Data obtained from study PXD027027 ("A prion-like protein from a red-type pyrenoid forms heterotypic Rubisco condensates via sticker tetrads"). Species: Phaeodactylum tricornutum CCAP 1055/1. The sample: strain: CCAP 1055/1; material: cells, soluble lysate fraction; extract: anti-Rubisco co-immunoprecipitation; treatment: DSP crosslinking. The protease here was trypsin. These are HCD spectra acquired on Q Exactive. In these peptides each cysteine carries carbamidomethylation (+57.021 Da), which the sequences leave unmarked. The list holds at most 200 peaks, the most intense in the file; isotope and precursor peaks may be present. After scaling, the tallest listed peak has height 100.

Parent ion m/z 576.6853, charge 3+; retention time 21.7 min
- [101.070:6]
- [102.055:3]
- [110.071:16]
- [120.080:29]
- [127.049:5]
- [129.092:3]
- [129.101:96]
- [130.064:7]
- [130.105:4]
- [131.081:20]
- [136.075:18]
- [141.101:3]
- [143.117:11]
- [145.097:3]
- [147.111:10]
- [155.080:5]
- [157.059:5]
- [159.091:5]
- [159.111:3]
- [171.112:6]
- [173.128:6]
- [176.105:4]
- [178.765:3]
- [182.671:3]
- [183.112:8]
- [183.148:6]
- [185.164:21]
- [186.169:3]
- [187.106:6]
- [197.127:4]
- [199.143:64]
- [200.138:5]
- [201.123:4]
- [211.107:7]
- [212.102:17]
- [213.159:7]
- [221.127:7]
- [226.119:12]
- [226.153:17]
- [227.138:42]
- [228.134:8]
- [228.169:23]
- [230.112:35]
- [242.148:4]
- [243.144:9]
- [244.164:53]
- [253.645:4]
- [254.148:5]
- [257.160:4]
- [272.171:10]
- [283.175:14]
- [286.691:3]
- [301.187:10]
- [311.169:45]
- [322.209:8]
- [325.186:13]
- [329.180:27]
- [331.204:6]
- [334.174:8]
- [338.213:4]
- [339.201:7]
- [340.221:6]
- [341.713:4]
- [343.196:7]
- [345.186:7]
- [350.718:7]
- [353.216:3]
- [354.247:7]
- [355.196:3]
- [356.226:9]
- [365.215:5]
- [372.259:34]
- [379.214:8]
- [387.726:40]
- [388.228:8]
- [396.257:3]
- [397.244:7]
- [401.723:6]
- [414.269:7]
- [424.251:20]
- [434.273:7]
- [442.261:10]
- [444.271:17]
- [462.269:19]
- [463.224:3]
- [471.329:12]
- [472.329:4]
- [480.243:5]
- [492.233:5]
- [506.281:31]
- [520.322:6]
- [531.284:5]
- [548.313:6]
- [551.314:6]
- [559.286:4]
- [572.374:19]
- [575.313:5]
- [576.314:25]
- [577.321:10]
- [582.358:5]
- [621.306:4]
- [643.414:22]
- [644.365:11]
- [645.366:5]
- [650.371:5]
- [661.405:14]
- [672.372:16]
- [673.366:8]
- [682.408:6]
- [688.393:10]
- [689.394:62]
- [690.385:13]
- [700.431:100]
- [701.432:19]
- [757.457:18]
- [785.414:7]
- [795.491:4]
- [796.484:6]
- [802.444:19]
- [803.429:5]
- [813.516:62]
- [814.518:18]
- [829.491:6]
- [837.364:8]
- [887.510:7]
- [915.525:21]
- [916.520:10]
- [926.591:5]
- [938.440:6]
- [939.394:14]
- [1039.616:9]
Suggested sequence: LNKYGIP[+15.9949]LLGATVKPK
Match confidence: good, 90%
Modified residues: oxidation on P7; Cleavages seen: 12 of 15; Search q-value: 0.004; Protein's organism: Phaeodactylum tricornutum; Neutral mass: 1727.034 Da; Residues whose order the peaks leave open: L1-N2, Y4-I6
Labelled peaks: y1-H2O 129.101; y1-H2O isotope 130.105; imm(Y) 136.075; y1 147.111; a2 200.138; b2-NH3 211.107; internal-GAT-H2O 212.102; y2-H2O 226.153; y2-NH3 227.138; b2 228.134; internal-GAT 230.112; internal-LGA 242.148; y2 244.164; y5 2+ 286.691; y6 2+ 322.209; internal-GATV 329.180; internal-YGI 334.174; b3-H2O 338.213; b3-NH3 339.201; internal-IP[+15.9949]L 340.221; y7-H2O 2+ 341.713; internal-LGAT 343.196; y7 2+ 350.718; y3-H2O 354.247; b3 356.226; y3 372.259; internal-GIP[+15.9949]L 397.244; b7 2+ 401.723; internal-KYGI 462.269; internal-NKYG 463.224; y4 471.329; y4 isotope 472.329; y10 2+ 520.322; b5-NH3 559.286; y5 572.374; y6 643.414; b6-NH3 672.372; y7-H2O 682.408; b6 689.394; y7 700.431; y7 isotope 701.432; b7-NH3 785.414; y8-H2O 795.491; y8-NH3 796.484; b7 802.444; y8 813.516; y8 isotope 814.518; b8 915.525; b8 isotope 916.520; y9 926.591